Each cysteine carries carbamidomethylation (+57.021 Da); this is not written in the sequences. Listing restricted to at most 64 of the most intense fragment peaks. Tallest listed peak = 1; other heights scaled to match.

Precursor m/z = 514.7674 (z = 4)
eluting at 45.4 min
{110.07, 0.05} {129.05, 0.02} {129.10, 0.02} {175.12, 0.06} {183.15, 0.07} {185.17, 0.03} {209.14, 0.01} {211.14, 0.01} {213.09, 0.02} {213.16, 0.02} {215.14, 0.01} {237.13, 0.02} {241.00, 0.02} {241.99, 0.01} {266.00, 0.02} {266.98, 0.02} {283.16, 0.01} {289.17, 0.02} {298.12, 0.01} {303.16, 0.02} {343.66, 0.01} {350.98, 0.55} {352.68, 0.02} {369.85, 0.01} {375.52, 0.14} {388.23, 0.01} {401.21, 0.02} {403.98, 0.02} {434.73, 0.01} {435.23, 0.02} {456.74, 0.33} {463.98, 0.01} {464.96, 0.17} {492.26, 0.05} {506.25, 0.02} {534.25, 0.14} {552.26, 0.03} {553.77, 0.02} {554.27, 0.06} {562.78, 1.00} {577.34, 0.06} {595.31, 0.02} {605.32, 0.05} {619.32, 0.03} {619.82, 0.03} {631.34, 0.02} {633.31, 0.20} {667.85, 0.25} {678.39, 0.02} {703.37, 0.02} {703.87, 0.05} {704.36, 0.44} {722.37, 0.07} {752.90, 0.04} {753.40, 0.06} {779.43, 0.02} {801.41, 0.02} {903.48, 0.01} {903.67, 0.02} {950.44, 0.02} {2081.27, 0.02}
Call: EWVHVAPLPDTYRGPYR, probability 99%
Chemical formula: C96H138N26O25; Calculated monoisotopic mass: 2055.0326 Da; Error: +3.8 ppm; Precursor neutral mass: 2055.040 Da; Residues whose order the peaks leave open: E1-H4, P9-D10, T11-R13, P15-Y16
Matched peaks:
{110.07, 0.05}(imm H) {129.05, 0.02}(?) {129.10, 0.02}(?) {175.12, 0.06}(y1) {183.15, 0.07}(int. PL-CO) {185.17, 0.03}(?) {209.14, 0.01}(int. VH-CO) {211.14, 0.01}(int. PL) {213.09, 0.02}(int. PD) {213.16, 0.02}(?) {215.14, 0.01}(?) {237.13, 0.02}(int. VH) {241.00, 0.02}(?) {241.99, 0.01}(?) {266.00, 0.02}(?) {266.98, 0.02}(?) {283.16, 0.01}(?) {289.17, 0.02}(?) {298.12, 0.01}(b2-H2O) {303.16, 0.02}(?) {343.66, 0.01}(?) {350.98, 0.55}(?) {352.68, 0.02}(b6-H2O^2) {369.85, 0.01}(?) {375.52, 0.14}(y9^3) {388.23, 0.01}(?) {401.21, 0.02}(b7-H2O^2) {403.98, 0.02}(?) {434.73, 0.01}(?) {435.23, 0.02}(y3) {456.74, 0.33}(y7^2) {463.98, 0.01}(?) {464.96, 0.17}(?) {492.26, 0.05}(y4) {506.25, 0.02}(?) {534.25, 0.14}(b4-H2O) {552.26, 0.03}(b4) {553.77, 0.02}(y9-H2O^2) {554.27, 0.06}(y9-NH3^2) {562.78, 1.00}(y9^2) {577.34, 0.06}(?) {595.31, 0.02}(?) {605.32, 0.05}(?) {619.32, 0.03}(y10^2) {619.82, 0.03}(y10^2 13C) {631.34, 0.02}(y5-NH3) {633.31, 0.20}(b5-H2O) {667.85, 0.25}(y11^2) {678.39, 0.02}(?) {703.37, 0.02}(y12^2) {703.87, 0.05}(?) {704.36, 0.44}(b6-H2O) {722.37, 0.07}(b6) {752.90, 0.04}(y13^2) {753.40, 0.06}(y13^2 13C) {779.43, 0.02}(?) {801.41, 0.02}(b7-H2O) {903.48, 0.01}(?) {903.67, 0.02}(?) {950.44, 0.02}(?) {2081.27, 0.02}(?)

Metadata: Organism(s): Homo sapiens. The protein sample was treated with trypsin for digestion. Fragmentation: HCD.